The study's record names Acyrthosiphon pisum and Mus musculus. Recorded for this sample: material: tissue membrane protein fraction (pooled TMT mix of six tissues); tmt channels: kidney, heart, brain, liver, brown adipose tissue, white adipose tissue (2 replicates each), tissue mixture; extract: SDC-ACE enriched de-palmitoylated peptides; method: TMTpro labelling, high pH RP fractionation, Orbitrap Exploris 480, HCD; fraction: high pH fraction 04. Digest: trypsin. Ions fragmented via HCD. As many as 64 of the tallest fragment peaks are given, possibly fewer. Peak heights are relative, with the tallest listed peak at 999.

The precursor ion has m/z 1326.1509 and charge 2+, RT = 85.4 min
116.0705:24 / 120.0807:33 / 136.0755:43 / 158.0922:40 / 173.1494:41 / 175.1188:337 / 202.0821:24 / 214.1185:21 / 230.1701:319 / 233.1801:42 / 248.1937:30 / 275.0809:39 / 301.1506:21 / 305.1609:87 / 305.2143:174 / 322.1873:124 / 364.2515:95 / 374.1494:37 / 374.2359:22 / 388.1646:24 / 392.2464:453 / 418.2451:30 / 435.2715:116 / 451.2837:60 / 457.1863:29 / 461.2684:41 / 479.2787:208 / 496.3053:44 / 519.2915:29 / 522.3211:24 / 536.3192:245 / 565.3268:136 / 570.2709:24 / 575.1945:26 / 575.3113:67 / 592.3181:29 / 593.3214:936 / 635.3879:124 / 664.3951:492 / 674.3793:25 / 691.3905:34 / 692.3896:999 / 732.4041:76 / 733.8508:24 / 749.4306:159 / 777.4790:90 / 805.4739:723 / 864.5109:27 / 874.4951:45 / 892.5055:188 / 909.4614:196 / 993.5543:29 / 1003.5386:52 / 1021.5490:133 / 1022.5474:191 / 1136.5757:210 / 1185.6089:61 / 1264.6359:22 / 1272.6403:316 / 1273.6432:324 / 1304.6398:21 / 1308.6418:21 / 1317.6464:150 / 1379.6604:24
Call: [TMTpro]-SSNVLSEDQDSYLC[Carbamidomethyl]NVTLFR
Assignment confidence: 99%
Precursor mass error: +0.1 ppm | From protein: V-type proton ATPase subunit C 1 (Atp6v1c1, Q9Z1G3) | Residues: 212-231 | Species: Mus musculus | Measured neutral mass: 2650.287 Da | Order taken from the database: none
Peak assignments: {"b4": 692.3896, "b3": 593.3214, "b5": 805.4739, "a4": 664.3951, "b1": 392.2464, "y1": 175.1188, "y10 M+1": 1273.6432, "y10": 1272.6403, "y4": 536.3192, "b8": 1136.5757, "b2": 479.2787, "y7": 909.4614, "y8": 1022.5474, "b6": 892.5055, "cleaved tag": 305.2143, "y6": 749.4306, "precursor-NH3++": 1317.6464, "a3": 565.3268, "b7": 1021.5490, "y2": 322.1873, "y5": 635.3879, "y3": 435.2715, "a1": 364.2515, "a5": 777.4790, "y2-NH3": 305.1609, "y6-NH3": 732.4041, "b3-H2O": 575.3113, "y9": 1185.6089, "a2": 451.2837, "b7-H2O": 1003.5386, "b6-H2O": 874.4951, "Y immonium": 136.0755, "b2-H2O": 461.2684, "y1-NH3": 158.0922, "int C[Carbamidomethyl]N": 275.0809, "int C[Carbamidomethyl]NV": 374.1494, "F immonium": 120.0807, "y3-NH3": 418.2451, "y4-NH3": 519.2915, "a7": 993.5543, "a6": 864.5109, "b4-H2O": 674.3793, "int SN": 202.0821, "int LC[Carbamidomethyl]N": 388.1646, "b10": 1379.6604, "b9": 1264.6359, "int SNV": 301.1506, "int NV": 214.1185}